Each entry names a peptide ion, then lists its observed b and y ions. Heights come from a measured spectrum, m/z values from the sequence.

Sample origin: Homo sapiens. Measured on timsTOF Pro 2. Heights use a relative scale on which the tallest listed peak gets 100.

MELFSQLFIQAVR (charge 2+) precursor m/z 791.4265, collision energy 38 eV
```text
mz 261.090 intens 25 <b2>
mz 274.187 intens 5 <y2>
mz 345.224 intens 51 <y3>
mz 374.174 intens 100 <b3>
mz 473.283 intens 59 <y4>
mz 521.243 intens 32 <b4>
mz 586.367 intens 73 <y5>
mz 608.275 intens 24 <b5>
mz 733.436 intens 92 <y6>
mz 736.333 intens 28 <b6>
mz 846.520 intens 54 <y7>
mz 849.417 intens 24 <b7>
mz 974.578 intens 27 <y8>
mz 996.486 intens 11 <b8>
mz 1061.610 intens 46 <y9>
mz 1208.679 intens 29 <y10>
mz 1321.763 intens 5 <y11>
```

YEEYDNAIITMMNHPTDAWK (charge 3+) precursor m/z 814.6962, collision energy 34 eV
```text
mz 293.113 intens 69 <b2>
mz 404.229 intens 50 <y3>
mz 422.156 intens 100 <b3>
mz 550.253 intens 42 <y9(2+)>
mz 585.219 intens 25 <b4>
mz 615.773 intens 61 <y10(2+)>
mz 666.297 intens 54 <y11(2+)>
mz 700.246 intens 43 <b5>
mz 717.357 intens 37 <y6>
mz 722.839 intens 71 <y12(2+)>
mz 779.381 intens 44 <y13(2+)>
mz 814.289 intens 11 <b6>
mz 814.900 intens 74 <y14(2+)>
mz 854.416 intens 23 <y7>
mz 863.366 intens 10 <b14(2+)>
mz 871.921 intens 45 <y15(2+)>
mz 911.892 intens 69 <b15(2+)>
mz 929.435 intens 45 <y16(2+)>
mz 998.410 intens 31 <b8>
mz 1010.966 intens 36 <y17(2+)>
mz 1075.488 intens 83 <y18(2+)>
mz 1099.499 intens 13 <y9>
mz 1111.494 intens 24 <b9>
mz 1140.009 intens 10 <y19(2+)>
mz 1331.587 intens 27 <y11>
```

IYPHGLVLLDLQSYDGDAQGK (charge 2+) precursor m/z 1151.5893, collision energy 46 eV
```text
mz 511.266 intens 17 <b4>
mz 568.288 intens 43 <b5>
mz 575.278 intens 80 <y6>
mz 681.372 intens 100 <b6>
mz 780.440 intens 17 <b7>
mz 893.524 intens 43 <b8>
mz 940.401 intens 55 <y9>
mz 1006.608 intens 65 <b9>
mz 1068.459 intens 35 <y10>
```

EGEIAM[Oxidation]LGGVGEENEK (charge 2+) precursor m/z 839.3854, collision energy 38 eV
```text
mz 316.114 intens 63 <b3>
mz 390.198 intens 100 <y3>
mz 429.198 intens 73 <b4>
mz 500.235 intens 94 <b5>
mz 519.241 intens 100 <y4>
mz 647.271 intens 53 <b6>
mz 648.284 intens 47 <y5>
mz 705.305 intens 41 <y6>
mz 760.355 intens 22 <b7>
mz 804.373 intens 20 <y7>
mz 817.376 intens 65 <b8>
mz 861.395 intens 88 <y8>
mz 918.416 intens 47 <y9>
mz 1031.500 intens 82 <y10>
mz 1159.530 intens 53 <b12>
mz 1178.536 intens 80 <y11>
```

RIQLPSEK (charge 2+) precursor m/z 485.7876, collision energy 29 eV
```text
mz 363.187 intens 63 <y3>
mz 398.251 intens 63 <b3>
mz 460.240 intens 100 <y4>
mz 511.335 intens 47 <b4>
mz 695.420 intens 77 <b6>
mz 824.462 intens 40 <b7>
```

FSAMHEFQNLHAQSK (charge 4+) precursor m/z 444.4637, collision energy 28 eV
```text
mz 285.653 intens 88 <y5(2+)>
mz 362.203 intens 62 <y3>
mz 433.241 intens 100 <y4>
mz 536.780 intens 95 <y9(2+)>
mz 546.732 intens 39 <b9(2+)>
mz 570.299 intens 58 <y5>
mz 601.302 intens 73 <y10(2+)>
mz 669.831 intens 32 <y11(2+)>
mz 683.383 intens 92 <y6>
mz 703.287 intens 31 <b6>
mz 707.322 intens 30 <b12(2+)>
mz 797.426 intens 50 <y7>
mz 925.485 intens 39 <y8>
mz 1072.553 intens 62 <y9>
mz 1201.596 intens 30 <y10>
```

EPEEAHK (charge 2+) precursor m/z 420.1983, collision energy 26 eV
```text
mz 284.172 intens 26 <y2>
mz 355.209 intens 46 <y3>
mz 484.251 intens 69 <y4>
mz 613.294 intens 100 <y5>
mz 693.284 intens 20 <b6>
mz 710.347 intens 45 <y6>
```

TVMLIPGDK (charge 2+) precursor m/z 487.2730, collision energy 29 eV
```text
mz 201.123 intens 8 <b2>
mz 262.140 intens 11 <y2>
mz 319.161 intens 15 <y3>
mz 332.164 intens 11 <b3>
mz 416.214 intens 100 <y4>
mz 529.298 intens 11 <y5>
mz 642.382 intens 16 <y6>
mz 773.423 intens 12 <y7>
mz 872.491 intens 3 <y8>
```

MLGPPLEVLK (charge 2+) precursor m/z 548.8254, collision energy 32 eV
```text
mz 245.132 intens 36 <b2>
mz 302.153 intens 20 <b3>
mz 359.265 intens 9 <y3>
mz 488.308 intens 19 <y4>
mz 601.392 intens 27 <y5>
mz 609.343 intens 24 <b6>
mz 698.445 intens 100 <y6>
mz 738.385 intens 24 <b7>
mz 795.497 intens 48 <y7>
mz 852.519 intens 52 <y8>
mz 965.603 intens 17 <y9>
```

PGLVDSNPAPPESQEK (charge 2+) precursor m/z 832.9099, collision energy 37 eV
```text
mz 268.166 intens 47 <b3>
mz 276.155 intens 9 <y2>
mz 367.234 intens 29 <b4>
mz 404.214 intens 9 <y3>
mz 482.261 intens 43 <b5>
mz 491.246 intens 36 <y4>
mz 569.293 intens 16 <b6>
mz 620.289 intens 4 <y5>
mz 683.336 intens 72 <b7>
mz 717.341 intens 24 <y6>
mz 780.389 intens 7 <b8>
mz 814.394 intens 100 <y7>
mz 851.426 intens 79 <b9>
mz 885.431 intens 22 <y8>
mz 948.479 intens 8 <b10>
mz 982.484 intens 39 <y9>
mz 1045.531 intens 3 <b11>
mz 1096.527 intens 9 <y10>
mz 1174.574 intens 6 <b12>
mz 1183.559 intens 19 <y11>
mz 1298.586 intens 11 <y12>
mz 1397.654 intens 3 <y13>
mz 1518.707 intens 7 <b15>
```

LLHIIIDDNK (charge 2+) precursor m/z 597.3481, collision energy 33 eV
```text
mz 227.175 intens 18 <b2>
mz 261.156 intens 12 <y2>
mz 364.234 intens 100 <b3>
mz 376.183 intens 14 <y3>
mz 477.318 intens 56 <b4>
mz 491.210 intens 12 <y4>
mz 590.402 intens 17 <b5>
mz 604.294 intens 27 <y5>
mz 703.487 intens 11 <b6>
mz 717.378 intens 45 <y6>
mz 818.513 intens 14 <b7>
mz 830.462 intens 41 <y7>
mz 933.540 intens 10 <b8>
mz 967.521 intens 10 <y8>
mz 1080.605 intens 4 <y9>
```

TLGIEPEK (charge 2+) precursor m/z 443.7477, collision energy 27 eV
```text
mz 373.208 intens 58 <y3>
mz 385.245 intens 10 <b4>
mz 502.251 intens 5 <y4>
mz 615.335 intens 48 <y5>
mz 672.356 intens 100 <y6>
mz 785.440 intens 20 <y7>
```

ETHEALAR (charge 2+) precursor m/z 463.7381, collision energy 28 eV
```text
mz 246.156 intens 49 <y2>
mz 359.240 intens 15 <y3>
mz 430.277 intens 45 <y4>
mz 559.320 intens 82 <y5>
mz 568.236 intens 100 <b5>
mz 696.379 intens 78 <y6>
```

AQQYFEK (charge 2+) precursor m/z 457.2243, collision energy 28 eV
```text
mz 276.155 intens 82 <y2>
mz 328.162 intens 47 <b3>
mz 423.224 intens 43 <y3>
mz 586.287 intens 100 <y4>
mz 714.346 intens 98 <y5>
mz 842.404 intens 63 <y6>
```